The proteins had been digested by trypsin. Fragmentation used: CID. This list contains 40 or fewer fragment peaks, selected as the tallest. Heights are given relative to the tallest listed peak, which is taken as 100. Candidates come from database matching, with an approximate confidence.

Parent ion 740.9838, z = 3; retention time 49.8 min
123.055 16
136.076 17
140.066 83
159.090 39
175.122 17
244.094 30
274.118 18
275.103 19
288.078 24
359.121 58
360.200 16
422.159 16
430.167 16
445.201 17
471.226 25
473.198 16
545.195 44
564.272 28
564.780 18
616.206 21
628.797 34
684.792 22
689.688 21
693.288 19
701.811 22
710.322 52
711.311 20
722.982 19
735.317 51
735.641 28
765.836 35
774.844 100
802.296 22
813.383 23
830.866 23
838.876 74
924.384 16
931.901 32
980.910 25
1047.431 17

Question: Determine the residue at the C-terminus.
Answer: Arginine [R].

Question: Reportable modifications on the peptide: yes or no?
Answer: No reportable modification.

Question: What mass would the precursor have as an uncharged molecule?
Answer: Mass (neutral) 2219.930 Da, computed as (m/z − 1.00728) × 3.

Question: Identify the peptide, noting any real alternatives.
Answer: AGDDWQEYEWQTSHQGGAR [99%]

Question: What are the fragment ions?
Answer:
y1: 175.122
y4: 360.200
y8: 813.383
y9²⁺: 471.226
y10²⁺: 564.272
y11²⁺: 628.797
y12²⁺: 710.322
y13²⁺: 774.844
y14²⁺: 838.876
y15²⁺: 931.901
b3: 244.094
b4: 359.121
b5: 545.195
b7: 802.296
y12-NH3²⁺: 701.811
y13-H2O²⁺: 765.836
y16-NH3²⁺: 980.910
parent-NH3³⁺: 735.317
EYE internal: 422.159
Y immonium: 136.076
W immonium: 159.090

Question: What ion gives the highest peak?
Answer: It is y13²⁺ at m/z 774.844: the last 13 residues (EYEWQTSHQGGAR), charge 2+.

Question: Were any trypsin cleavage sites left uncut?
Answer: Missed cleavages: none.